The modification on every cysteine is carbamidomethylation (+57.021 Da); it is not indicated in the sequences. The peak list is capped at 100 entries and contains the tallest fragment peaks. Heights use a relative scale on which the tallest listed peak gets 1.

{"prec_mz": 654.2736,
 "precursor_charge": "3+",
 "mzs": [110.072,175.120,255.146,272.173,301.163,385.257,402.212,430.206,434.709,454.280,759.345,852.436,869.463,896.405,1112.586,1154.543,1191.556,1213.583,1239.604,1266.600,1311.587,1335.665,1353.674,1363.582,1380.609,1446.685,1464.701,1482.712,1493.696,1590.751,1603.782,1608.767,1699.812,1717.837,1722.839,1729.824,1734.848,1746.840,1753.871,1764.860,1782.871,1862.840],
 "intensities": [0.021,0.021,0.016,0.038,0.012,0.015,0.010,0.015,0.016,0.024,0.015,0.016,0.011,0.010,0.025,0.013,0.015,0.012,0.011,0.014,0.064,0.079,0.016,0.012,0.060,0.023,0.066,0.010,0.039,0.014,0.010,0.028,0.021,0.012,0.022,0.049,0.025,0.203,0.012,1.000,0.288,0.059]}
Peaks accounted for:
  175.120 y1+
  272.173 y2+
  385.257 y3+
  301.163 b3+
  430.206 b4+
  255.146 y2-NH3+
  454.280 y4-H3PO4+
  869.463 y8-H3PO4+
  759.345 b7-H3PO4+
  896.405 b8-H3PO4+
  1311.587 b12-H3PO4+
  402.212 a4+
  110.072 immonium H
Peptide matches:
1. GSREPS(ph)YHGSRDS(ph)LPR (prob. 70%)
2. GS(ph)REPSYHGSRDS(ph)LPR (prob. 10%)
3. GSREPS(ph)YHGS(ph)RDSLPR (prob. 5%)
The site of the modification is ambiguous.
Source protein: G-protein coupled receptors family 1 profile domain-containing protein (A0A913X7H3); Location: 468-483; Observed mass: 1959.799 Da

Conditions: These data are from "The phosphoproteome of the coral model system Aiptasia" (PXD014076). The sample analysed here came from Exaiptasia diaphana. Conditions of this sample: material: whole anemones; extract: TiO2 phosphopeptide enrichment after high pH fractionation. Proteins were digested with trypsin. Note that fragments of known charge are reported as if singly charged.